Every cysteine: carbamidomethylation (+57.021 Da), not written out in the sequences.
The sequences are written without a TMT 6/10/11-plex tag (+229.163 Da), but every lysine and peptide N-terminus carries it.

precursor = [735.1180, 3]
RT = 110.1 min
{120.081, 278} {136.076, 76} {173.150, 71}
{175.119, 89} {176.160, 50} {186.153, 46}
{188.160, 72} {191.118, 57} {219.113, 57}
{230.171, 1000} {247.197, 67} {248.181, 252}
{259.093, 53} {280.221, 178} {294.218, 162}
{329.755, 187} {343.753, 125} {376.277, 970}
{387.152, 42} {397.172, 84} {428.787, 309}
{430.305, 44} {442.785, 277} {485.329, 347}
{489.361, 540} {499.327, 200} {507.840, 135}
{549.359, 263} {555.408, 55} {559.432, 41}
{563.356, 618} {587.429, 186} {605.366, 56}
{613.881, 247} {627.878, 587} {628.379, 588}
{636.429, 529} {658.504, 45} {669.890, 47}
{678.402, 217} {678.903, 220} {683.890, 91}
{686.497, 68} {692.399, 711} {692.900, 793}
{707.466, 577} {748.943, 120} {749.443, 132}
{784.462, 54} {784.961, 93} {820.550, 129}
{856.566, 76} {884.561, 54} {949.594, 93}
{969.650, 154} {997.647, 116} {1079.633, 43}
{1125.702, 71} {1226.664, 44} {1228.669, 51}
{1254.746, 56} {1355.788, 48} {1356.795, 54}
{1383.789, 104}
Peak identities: immonium F (120.081) | internal AF-CO (191.118) | internal AF (219.113) | tag ion (230.171) | internal EE (259.093) | b1 2+ (294.218) | b2 2+ (343.753) | y1 (376.277) | internal QEE (387.152) | b4 2+ (442.785) | y2 (489.361) | b5 2+ (499.327) | a1 (559.432) | b6 2+ (563.356) | b1 (587.429) | b7 2+ (627.878) | b7 2+ 13C (628.379) | y3 (636.429) | a2 (658.504) | b8-NH3 2+ (683.890) | b2 (686.497) | b8 2+ (692.399) | b8 2+ 13C (692.900) | y4 (707.466) | b9 2+ (748.943) | b9 2+ 13C (749.443) | b10 2+ (784.462) | b10 2+ 13C (784.961) | y5 (820.550) | a4 (856.566) | b4 (884.561) | y6 (949.594) | a5 (969.650) | b5 (997.647) | b6 (1125.702) | b7 (1254.746) | a8 (1355.788) | a8 13C (1356.795) | b8 (1383.789)
Best hit: KVES[Dehydrated]LQEEIAFLK 0.60; KVE[Dehydrated]SLQEEIAFLK 0.30
Positional isomers that this scan does not fully resolve.
From protein: Vimentin (Vim, P20152) | Protein positions: 223-235

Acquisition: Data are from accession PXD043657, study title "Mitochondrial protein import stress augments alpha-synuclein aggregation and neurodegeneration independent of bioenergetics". Organism: Mus musculus. Experimental condition: material: spinal cord, Triton X-100 insoluble fraction; extract: 0.5% Triton X-100 insoluble fraction. The digest was prepared with trypsin. Recorded on Orbitrap Fusion Lumos.